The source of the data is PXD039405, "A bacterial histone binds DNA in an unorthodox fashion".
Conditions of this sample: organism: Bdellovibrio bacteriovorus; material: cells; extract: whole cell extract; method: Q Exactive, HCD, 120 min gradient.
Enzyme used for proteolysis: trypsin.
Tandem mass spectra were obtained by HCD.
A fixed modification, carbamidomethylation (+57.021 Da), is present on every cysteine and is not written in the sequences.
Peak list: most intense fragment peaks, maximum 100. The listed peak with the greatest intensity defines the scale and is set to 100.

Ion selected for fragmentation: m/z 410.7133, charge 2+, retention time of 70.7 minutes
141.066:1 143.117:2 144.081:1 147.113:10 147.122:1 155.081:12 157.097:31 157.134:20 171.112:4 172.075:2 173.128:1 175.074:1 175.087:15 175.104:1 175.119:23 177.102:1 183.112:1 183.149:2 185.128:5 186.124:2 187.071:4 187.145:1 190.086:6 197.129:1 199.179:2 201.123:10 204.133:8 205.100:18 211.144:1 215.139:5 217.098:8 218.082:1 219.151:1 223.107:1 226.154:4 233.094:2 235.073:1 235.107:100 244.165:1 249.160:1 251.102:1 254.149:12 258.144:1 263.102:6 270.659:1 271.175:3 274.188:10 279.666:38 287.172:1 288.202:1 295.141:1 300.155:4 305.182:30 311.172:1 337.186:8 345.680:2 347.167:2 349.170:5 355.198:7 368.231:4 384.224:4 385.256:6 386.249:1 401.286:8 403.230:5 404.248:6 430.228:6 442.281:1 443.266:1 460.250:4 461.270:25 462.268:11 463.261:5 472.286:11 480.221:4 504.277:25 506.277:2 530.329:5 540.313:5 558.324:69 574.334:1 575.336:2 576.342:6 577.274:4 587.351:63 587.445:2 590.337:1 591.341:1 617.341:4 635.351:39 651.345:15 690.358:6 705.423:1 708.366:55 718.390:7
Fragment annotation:
ion	m/z
y1	147.113
y2	204.133
y3	305.182
y4	404.248
y5	461.270
y6	558.324
y6++	279.666
b2	263.102
y2-H2O	186.124
y3-H2O	287.172
y5-H2O	443.266
y6-H2O	540.313
y6-H2O++	270.659
a2	235.107
int(PGV)	254.149
int(GVT)	258.144
int(PGVT)	355.198
Proposed peptides:
- DFPGVTGK 0.99
Mods: none
Elemental formula: C37H57N9O12
Monoisotopic mass: 819.4127 Da
Precursor error: -0.8 ppm
Intensity explained: 37%
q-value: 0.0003
From protein: Ethanolamine utilization protein EutJ (B9G79_02545, A0A1Z3N4X3)
Organism: Bdellovibrio bacteriovorus